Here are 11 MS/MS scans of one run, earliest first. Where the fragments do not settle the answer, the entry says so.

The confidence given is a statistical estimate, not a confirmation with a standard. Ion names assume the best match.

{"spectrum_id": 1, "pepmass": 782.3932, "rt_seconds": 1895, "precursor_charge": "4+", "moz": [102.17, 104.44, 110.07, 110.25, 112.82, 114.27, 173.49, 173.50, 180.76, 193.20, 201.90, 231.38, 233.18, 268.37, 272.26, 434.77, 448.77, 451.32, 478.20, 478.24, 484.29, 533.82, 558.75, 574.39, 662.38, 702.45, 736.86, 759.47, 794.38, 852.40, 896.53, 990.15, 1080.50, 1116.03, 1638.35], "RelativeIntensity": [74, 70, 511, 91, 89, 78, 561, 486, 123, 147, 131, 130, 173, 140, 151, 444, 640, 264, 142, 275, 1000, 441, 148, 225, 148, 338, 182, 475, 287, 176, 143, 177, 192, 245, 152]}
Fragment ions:
y1 +K(+304.21) 451.32
y10(2+) 736.86
y11(2+) +D 794.38
y16(2+) 1080.50
y17(2+) +A 1116.03
b3 +(+304.21)-GVL 574.39
b4 +Q 702.45
b5 +G 759.47
b6 +H 896.53
b6(2+) 448.77
b7(2+) +A 484.29
b8(2+) +V 533.82
b10(2+) +QE 662.38
immonium H 110.07
Proposed peptide: (+304.21)-GVLQGHAVQETDDTSHQEAAC(+57.02)HK(+304.21) (90%)
Matched intensity: 56%
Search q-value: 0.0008
From protein: Alpha-1-antiproteinase (SERPINA1, P34955)
Cleavage: one end was not made by the enzyme

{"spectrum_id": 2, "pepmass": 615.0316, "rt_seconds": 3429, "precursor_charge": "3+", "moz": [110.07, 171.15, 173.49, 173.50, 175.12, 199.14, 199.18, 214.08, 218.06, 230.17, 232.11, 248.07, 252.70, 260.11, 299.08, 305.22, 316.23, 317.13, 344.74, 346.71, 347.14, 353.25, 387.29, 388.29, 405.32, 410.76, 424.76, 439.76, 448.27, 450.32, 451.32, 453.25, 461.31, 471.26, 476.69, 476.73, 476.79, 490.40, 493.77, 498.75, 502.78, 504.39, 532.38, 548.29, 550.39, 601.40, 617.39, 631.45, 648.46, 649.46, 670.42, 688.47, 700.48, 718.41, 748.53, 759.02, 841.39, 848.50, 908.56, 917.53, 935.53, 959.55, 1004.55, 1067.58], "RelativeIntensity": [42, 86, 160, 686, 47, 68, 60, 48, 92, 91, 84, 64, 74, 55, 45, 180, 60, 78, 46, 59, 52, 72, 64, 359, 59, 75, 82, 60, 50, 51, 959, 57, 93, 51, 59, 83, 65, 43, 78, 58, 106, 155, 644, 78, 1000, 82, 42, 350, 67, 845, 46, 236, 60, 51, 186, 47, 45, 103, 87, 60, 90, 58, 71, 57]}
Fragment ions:
y1 +K(+304.21) 451.32
y2 +V 550.39
y3 +V 649.46
y4 +V 748.53
y5 +C(+57.02) 908.56
b2 +K(+304.21)V 532.38
b3 +V 631.45
b3(2+) 316.23
b4 +G 688.47
b4(2+) 344.74
b5 +C(+57.02) 848.50
b5(2+) 424.76
b6 +S 935.53
b7(2+) +C(+57.02) 548.29
b6-18 917.53
a1 405.32
a2 504.39
int. VV-28 171.15
int. VV 199.14
int. GC(+57.02) 218.06
int. C(+57.02)V-28 232.11
int. C(+57.02)S 248.07
int. C(+57.02)V 260.11
int. VGC(+57.02) 317.13
int. SC(+57.02)V 347.14
whole tag 305.22
Proposed peptide: K(+304.21)VVGC(+57.02)SC(+57.02)VVVK(+304.21) (95%)
Matched intensity: 63%
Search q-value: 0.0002
From protein: Small ribosomal subunit protein eS12 (Rps12, P63323)

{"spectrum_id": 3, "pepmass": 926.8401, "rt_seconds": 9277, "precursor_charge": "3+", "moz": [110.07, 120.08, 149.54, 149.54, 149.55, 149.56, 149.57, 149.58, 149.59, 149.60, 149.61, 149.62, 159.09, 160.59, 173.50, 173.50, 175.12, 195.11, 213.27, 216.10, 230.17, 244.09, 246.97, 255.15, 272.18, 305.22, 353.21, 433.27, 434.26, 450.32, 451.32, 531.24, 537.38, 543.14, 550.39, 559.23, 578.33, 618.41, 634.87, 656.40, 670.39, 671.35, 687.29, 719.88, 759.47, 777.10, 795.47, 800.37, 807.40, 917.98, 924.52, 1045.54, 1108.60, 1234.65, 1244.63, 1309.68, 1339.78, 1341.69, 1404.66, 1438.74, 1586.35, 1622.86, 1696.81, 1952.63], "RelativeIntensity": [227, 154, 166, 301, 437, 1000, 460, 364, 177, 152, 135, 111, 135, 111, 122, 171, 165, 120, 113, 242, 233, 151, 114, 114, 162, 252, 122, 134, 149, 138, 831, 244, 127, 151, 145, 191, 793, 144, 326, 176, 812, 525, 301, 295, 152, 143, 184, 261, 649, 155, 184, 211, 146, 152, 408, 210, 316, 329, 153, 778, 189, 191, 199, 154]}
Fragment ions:
y1 +R 175.12
y10 1244.63
y11 +P 1341.69
y11(2+) 671.35
y12 +P 1438.74
y12(2+) 719.88
y14 +LA 1622.86
b5(2+) 578.33
b6(2+) +L 634.87
b7 +A 1339.78
b7(2+) 670.39
whole tag 305.22
Proposed peptide: (+304.21)-SSEK(+304.21)DLAPPPEEC(+57.02)LQLISR selected as M+1 (90%)
Matched intensity: 31%
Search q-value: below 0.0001
From protein: Nuclear pore complex protein Nup88 (Nup88, Q8CEC0)

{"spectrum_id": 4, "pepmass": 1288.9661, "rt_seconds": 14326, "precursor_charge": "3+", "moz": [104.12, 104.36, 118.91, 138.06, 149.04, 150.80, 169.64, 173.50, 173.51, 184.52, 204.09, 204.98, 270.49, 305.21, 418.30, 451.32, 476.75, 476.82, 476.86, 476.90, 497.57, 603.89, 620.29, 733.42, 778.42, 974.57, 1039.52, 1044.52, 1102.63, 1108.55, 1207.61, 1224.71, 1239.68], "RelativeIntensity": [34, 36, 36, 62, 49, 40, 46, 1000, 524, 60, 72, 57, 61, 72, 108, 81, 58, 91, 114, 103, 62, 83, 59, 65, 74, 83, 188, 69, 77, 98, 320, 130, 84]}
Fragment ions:
y10 1039.52
y12 +PA 1207.61
b1 +(+304.21)-L 418.30
b3 +EW 733.42
b5 +LQ 974.57
b6 +Q 1102.63
b7 +H 1239.68
whole tag 305.21
Proposed peptide: (+304.21)-LEWLQQHPGEATC(+57.02)AGPYLSVDPAPPAAEQDVGR selected as M+1 (60%)

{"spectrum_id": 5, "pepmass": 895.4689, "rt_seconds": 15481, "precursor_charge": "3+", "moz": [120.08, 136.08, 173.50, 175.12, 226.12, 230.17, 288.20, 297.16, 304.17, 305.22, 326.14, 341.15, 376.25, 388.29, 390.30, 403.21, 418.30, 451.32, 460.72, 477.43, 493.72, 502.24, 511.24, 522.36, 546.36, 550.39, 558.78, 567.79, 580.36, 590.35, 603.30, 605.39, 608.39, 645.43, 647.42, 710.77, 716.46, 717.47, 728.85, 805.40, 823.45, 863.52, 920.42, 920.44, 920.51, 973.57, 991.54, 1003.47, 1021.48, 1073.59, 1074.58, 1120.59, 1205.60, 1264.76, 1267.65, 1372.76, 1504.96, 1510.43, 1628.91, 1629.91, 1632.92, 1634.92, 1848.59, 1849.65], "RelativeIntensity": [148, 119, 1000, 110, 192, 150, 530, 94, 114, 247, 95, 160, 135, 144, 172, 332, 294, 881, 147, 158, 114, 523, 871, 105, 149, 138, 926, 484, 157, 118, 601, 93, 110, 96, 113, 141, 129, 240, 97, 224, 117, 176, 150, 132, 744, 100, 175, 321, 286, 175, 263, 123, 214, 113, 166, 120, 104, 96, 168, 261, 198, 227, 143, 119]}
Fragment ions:
y1 +K(+304.21) 451.32
y2 +E 580.36
y4 +NQ(+0.98) 823.45
y5 +P 920.51
y6 +A 991.54
y7 +E 1120.59
y8 +F 1267.65
b1 +(+304.21)-A 376.25
b5 805.40
b6 +D 920.44
b7 +T 1021.48
b9 +LA 1205.60
b7-18 1003.47
int. PNQ(+0.98) 341.15
immonium F 120.08
whole tag 305.22
Proposed peptide: (+304.21)-AEDNADTLALVFEAPNQ(+0.98)EK(+304.21) (50%); alternatively (+304.21)-AEDNADTLALVFEAPN(+0.98)QEK(+304.21) (45%)
The fragments leave the site open.
From protein: Proliferating cell nuclear antigen (Pcna, P17918)

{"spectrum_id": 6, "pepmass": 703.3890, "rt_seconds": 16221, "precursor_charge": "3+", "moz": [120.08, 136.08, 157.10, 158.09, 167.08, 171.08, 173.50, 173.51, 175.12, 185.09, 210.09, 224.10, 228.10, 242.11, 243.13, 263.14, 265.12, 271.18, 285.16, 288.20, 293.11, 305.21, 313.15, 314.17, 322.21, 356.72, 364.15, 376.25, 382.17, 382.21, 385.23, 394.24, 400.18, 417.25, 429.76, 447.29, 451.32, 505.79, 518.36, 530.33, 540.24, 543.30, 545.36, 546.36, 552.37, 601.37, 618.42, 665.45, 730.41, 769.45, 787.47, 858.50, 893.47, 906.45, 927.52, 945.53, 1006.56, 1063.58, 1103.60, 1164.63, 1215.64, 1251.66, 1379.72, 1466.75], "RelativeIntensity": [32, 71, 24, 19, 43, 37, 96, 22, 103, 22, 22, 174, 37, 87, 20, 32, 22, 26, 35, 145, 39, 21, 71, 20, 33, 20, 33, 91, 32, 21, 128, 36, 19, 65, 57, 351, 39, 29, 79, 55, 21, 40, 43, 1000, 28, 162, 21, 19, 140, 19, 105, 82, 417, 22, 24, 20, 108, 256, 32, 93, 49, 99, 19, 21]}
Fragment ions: no assignments
Proposed peptide: unidentified

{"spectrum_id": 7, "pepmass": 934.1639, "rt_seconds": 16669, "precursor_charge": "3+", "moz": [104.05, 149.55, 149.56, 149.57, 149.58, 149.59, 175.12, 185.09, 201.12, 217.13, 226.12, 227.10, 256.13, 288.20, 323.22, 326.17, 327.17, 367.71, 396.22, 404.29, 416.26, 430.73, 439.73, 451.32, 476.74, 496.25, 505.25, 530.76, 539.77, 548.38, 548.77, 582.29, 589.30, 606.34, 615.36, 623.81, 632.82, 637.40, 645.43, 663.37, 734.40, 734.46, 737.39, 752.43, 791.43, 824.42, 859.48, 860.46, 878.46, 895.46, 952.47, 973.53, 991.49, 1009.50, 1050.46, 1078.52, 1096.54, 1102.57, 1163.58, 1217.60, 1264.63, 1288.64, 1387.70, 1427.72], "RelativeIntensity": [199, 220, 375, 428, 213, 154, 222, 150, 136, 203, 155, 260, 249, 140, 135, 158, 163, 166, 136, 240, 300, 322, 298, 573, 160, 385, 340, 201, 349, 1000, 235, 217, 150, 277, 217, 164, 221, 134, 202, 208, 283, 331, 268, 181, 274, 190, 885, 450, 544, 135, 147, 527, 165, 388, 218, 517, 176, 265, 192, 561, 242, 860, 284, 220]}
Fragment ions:
y1 +K(+304.21) 451.32
y2 +P 548.38
y3 +W 734.46
b4 737.39
b5 +S 824.42
b6 +A 895.46
b8 +GG 1009.50
b12 1427.72
b8-18 991.49
b10-18 1163.58
int. PEV 326.17
immonium M 104.05
Proposed peptide: (+304.21)-MSDVSAGGATVFPEVGASVWPK(+304.21) (90%)
Matched intensity: 21%
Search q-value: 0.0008
From protein: Prolyl 4-hydroxylase subunit alpha-1 (P4ha1, Q60715)
Cleavage: one end was not made by the enzyme

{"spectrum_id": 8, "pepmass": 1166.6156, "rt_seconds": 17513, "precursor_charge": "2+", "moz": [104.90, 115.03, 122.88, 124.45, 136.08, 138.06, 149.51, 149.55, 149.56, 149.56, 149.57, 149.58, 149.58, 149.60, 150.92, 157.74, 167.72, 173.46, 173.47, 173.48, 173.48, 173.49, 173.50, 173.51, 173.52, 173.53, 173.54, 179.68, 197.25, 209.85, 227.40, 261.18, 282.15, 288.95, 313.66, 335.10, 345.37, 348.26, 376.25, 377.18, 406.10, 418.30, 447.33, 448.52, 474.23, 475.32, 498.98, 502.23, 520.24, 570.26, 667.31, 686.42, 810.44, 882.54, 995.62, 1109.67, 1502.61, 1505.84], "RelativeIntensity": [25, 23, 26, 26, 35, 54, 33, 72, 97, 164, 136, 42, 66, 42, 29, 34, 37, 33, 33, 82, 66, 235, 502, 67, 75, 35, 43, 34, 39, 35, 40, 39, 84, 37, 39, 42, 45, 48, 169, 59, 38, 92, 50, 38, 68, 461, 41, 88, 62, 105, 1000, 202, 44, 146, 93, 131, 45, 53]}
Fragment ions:
y5 570.26
y6 +P 667.31
b1 +(+304.21)-A 376.25
b2 +V 475.32
b4 +PN 686.42
b6 +PV 882.54
b7 +I 995.62
b8 +N 1109.67
a1 348.26
a2 447.33
int. PPS 282.15
int. PPSGY 502.23
immonium Y 136.08
Proposed peptide: (+304.21)-AVPNPVINPYQPAPPSGYF (90%)
Matched intensity: 47%
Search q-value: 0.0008
From protein: Polyadenylate-binding protein 1 (Pabpc1, P29341)
Cleavage: one end was not made by the enzyme

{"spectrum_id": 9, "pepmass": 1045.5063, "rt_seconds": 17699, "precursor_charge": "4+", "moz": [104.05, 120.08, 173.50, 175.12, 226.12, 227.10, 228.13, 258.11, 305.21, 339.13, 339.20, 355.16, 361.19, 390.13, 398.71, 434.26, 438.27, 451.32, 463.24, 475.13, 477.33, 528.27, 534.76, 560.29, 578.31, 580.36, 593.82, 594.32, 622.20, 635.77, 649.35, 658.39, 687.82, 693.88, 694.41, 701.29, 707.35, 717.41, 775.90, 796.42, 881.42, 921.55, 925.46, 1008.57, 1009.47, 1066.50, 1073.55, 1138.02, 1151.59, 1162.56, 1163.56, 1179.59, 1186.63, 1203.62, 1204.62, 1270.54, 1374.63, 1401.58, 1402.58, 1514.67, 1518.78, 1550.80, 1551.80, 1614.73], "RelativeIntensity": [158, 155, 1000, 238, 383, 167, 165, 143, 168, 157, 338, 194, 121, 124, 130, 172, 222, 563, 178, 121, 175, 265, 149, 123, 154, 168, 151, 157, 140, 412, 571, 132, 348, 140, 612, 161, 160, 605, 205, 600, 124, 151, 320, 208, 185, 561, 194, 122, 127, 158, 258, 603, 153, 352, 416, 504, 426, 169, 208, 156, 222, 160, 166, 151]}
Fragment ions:
y1 +K(+304.21) 451.32
y2 +E 580.36
y3 +N 694.41
y6 +SNL 1008.57
y11 1550.80
y11(2+) 775.90
b1 +(+304.21)-E 434.26
b3 +GS 578.31
b4 +A 649.35
b5 +F 796.42
b6 +E 925.46
b9 +DDD 1270.54
b10 +M 1401.58
b11 +L 1514.67
int. PEQ 355.16
int. EDDD 475.13
immonium M 104.05
immonium F 120.08
whole tag 305.21
b10 isotope 1402.58
y11 isotope 1551.80
Proposed peptide: (+304.21)-EGSAFEDDDMLVSTSASNLLLEPEQSTSNLNEK(+304.21) (90%)
Matched intensity: 35%
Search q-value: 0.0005
From protein: Double-strand-break repair protein rad21 homolog (Rad21, Q61550)

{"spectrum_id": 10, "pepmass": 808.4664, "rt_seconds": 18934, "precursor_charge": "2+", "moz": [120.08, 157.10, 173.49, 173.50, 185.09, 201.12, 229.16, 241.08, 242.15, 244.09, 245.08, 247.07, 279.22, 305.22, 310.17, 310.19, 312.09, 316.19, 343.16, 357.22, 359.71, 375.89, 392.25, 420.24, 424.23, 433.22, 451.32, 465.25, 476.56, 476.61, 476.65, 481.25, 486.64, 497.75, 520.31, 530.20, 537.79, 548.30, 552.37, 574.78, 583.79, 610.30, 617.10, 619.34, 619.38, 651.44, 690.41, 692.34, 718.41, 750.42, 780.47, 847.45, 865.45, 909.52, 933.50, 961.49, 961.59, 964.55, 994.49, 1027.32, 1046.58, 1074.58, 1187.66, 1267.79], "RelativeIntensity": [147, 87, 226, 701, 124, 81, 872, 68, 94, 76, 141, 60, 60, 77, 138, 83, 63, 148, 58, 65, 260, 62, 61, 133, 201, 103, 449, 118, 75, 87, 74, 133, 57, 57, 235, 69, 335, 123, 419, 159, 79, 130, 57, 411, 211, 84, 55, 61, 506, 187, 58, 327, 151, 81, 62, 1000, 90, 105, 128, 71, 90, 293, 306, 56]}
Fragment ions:
y2 +PL 229.16
y3 +S 316.19
b1 +(+304.21)-D 420.24
b2 +Q 548.30
b3 +A 619.34
b4 +V 718.41
b5 +E 847.45
b6 +N 961.49
b7 +I 1074.58
b8 +L 1187.66
a1 392.25
a2 520.31
a4 690.41
a6 933.50
a7 1046.58
int. VEN 343.16
whole tag 305.22
Proposed peptide: (+304.21)-DQAVENILLSPL (99%)
Matched intensity: 43%
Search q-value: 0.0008
From protein: Serpin H1 (Serpinh1, P19324)
Cleavage: one end was not made by the enzyme

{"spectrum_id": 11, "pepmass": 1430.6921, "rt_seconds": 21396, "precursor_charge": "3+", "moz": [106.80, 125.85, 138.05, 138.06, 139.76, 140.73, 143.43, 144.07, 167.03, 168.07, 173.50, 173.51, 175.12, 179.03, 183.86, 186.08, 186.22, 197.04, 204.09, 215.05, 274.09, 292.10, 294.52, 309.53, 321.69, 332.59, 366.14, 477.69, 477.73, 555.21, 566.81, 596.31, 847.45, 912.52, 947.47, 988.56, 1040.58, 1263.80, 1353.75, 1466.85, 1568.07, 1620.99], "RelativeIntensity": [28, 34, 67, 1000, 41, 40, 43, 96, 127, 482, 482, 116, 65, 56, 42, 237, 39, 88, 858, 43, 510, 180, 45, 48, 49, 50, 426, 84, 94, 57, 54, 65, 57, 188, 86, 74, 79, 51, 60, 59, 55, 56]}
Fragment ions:
y1 +R 175.12
y8 912.52
y9 +Q 1040.58
y13 1466.85
y18(2+) 988.56
b6 947.47
Proposed peptide: (+304.21)-AMNNPDDDDDDYGTIDELPPDSLITLVQPELPTLSR selected as M+1 (60%)

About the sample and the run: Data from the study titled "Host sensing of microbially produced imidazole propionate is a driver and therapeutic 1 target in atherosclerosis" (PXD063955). Sample source (organism): Mus musculus. The protease here was trypsin. Mass spectrometer: Orbitrap Fusion. Fragmentation method: HCD.